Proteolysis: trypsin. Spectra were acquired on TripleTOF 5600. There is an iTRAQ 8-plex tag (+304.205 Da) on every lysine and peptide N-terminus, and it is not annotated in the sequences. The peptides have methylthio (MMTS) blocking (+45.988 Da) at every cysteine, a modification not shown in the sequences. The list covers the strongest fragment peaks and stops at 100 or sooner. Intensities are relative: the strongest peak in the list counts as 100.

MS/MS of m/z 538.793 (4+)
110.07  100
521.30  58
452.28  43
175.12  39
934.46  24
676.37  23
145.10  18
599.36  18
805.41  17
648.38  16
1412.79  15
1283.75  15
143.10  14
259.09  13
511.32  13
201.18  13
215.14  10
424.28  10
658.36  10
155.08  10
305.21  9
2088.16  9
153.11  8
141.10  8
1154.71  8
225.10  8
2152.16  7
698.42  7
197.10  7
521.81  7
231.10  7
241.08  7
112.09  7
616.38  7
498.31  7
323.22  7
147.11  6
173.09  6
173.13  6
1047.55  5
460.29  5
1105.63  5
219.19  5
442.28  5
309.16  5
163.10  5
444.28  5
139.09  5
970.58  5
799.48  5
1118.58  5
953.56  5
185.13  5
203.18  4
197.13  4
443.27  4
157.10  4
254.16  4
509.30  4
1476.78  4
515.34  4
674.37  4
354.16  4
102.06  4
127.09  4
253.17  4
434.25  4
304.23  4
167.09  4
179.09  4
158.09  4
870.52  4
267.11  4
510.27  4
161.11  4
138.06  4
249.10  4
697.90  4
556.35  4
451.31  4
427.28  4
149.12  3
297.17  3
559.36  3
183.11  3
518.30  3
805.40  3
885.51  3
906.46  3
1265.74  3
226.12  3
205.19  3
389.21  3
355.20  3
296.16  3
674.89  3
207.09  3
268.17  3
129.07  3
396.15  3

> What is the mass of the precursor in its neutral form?
Using (m/z − 1.00728) × 4, the mass is 2151.143 Da.

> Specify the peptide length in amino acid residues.
Length: 16 residues.

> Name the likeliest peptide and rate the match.
FSHEEIAM(ox)ATVTALRR 99%

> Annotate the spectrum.
Imm-H (110.07), b2-H2O (521.30), b1 (452.28), y1 (175.12), b5 (934.46), b3 (676.37), y5-NH3 (599.36), b4 (805.41), a3 (648.38), y13-CH4SO (1412.79), y12-CH4SO (1283.75), internal EE (259.09), a2 (511.32), a1 (424.28), b3-H2O (658.36), internal AT-H2O (155.08), intact tag (305.21), y11-CH4SO (1154.71), internal SH (225.10), p (2152.16), internal SH-CO (197.10), internal EE-CO (231.10), internal EE-H2O (241.08), Imm-R-NH3 (112.09), y5 (616.38), y4-NH3 (498.31), internal AT (173.09), b6 (1047.55), y10 (1105.63), internal TALR (442.28), y9-CH4SO (970.58), y7-NH3 (799.48), b7 (1118.58), internal IA (185.13), y13 (1476.78), y4 (515.34), y12++ (674.37), Imm-E (102.06), y1-NH3 (158.09), y8-NH3 (870.52), internal HE (267.11), internal HE-H2O (249.10), y3-NH3 (427.28), a5 (906.46), internal SH-H2O (207.09)

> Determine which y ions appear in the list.
y1, y4, y5, y10, y12 and y13.

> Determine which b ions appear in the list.
b1, b3, b4, b5, b6 and b7.